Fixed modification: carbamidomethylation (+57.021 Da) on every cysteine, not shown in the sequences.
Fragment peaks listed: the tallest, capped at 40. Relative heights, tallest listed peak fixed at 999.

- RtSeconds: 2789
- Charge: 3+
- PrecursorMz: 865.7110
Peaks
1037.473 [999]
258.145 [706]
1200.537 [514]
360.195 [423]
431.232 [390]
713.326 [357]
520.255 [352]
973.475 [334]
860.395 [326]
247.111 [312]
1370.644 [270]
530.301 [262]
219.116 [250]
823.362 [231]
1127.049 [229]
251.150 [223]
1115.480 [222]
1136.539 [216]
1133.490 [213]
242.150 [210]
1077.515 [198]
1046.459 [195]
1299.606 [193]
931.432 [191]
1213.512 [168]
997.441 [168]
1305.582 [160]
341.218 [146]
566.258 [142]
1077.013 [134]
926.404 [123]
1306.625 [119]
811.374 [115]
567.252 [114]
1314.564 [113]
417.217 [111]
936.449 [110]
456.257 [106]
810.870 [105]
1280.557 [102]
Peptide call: unassigned
Observed mass: 2594.111 Da

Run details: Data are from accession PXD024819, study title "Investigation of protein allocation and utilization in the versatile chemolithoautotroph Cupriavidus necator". The sample derives from Cupriavidus necator H16. Experimental condition: strain: H16 (DSM 428); genome: GCA_000009285.2; material: whole cells; setting: chemostat steady state; medium: minimal medium, ammonium limitation (fructose carbon source); dilution rate: 0.25 per hour. Enzymatic digestion was performed using trypsin. The instrument was Q Exactive HF, and the fragmentation method was HCD.